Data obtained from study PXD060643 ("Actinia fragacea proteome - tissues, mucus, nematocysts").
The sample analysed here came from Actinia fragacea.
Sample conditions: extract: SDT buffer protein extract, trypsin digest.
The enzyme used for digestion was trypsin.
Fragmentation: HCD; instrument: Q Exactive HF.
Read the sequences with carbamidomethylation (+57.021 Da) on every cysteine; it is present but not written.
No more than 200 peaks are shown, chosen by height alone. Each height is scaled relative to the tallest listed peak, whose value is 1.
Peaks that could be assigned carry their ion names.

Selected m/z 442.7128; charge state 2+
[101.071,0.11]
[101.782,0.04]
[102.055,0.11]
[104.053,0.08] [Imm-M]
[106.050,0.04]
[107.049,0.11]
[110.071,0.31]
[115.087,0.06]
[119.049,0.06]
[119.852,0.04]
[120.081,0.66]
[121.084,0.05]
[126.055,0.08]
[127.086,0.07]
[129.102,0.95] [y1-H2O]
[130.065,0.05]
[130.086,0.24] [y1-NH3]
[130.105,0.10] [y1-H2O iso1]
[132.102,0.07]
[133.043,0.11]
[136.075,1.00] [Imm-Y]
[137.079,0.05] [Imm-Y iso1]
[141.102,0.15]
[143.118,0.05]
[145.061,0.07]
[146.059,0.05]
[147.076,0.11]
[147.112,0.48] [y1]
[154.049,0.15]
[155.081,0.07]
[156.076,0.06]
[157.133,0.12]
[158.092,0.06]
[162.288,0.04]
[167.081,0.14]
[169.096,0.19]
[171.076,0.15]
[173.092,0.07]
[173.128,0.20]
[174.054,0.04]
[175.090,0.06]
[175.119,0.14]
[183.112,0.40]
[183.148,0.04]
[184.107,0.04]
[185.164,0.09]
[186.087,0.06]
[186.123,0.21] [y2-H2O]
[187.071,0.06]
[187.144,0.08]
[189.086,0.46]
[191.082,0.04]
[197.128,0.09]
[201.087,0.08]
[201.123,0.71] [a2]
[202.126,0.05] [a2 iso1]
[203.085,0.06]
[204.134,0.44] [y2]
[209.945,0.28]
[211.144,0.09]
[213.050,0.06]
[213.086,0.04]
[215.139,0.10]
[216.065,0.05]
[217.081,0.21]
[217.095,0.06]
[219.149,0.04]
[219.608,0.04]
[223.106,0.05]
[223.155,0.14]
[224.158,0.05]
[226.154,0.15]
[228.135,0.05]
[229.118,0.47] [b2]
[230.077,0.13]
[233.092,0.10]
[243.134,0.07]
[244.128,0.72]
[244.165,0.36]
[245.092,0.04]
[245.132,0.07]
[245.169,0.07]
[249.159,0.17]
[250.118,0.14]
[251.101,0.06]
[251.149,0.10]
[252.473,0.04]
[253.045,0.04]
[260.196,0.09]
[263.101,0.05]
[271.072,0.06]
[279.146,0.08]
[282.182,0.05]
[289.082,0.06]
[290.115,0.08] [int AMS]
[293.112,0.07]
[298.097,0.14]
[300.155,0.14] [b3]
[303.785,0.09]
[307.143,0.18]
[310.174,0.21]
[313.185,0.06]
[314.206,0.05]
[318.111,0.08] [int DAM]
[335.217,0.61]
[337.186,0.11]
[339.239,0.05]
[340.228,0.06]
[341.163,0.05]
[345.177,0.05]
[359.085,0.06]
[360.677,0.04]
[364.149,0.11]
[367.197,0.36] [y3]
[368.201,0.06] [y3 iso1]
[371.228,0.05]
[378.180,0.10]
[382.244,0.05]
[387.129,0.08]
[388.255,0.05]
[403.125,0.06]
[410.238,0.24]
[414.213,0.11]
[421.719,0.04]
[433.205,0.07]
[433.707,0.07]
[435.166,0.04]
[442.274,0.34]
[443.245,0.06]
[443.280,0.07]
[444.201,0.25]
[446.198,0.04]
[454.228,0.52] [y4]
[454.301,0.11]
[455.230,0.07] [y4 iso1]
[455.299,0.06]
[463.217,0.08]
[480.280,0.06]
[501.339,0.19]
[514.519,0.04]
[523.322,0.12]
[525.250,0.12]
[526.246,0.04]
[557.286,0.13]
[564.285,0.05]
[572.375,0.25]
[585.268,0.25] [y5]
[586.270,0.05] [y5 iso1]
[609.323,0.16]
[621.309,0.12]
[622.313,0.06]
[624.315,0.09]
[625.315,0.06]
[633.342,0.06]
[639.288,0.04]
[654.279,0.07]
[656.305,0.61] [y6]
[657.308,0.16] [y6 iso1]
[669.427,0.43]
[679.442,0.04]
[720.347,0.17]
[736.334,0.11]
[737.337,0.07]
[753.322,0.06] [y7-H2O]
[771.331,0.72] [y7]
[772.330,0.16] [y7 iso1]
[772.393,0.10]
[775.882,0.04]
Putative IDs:
#1 LDAMSYGK, 0.99
PTMs: none
Elemental formula: C38H61N9O13S
Calculated monoisotopic mass: 883.4110 Da
Explained intensity: 34%
Bond coverage: 7 of 7
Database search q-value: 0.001
Peptide ends: one end was not made by the enzyme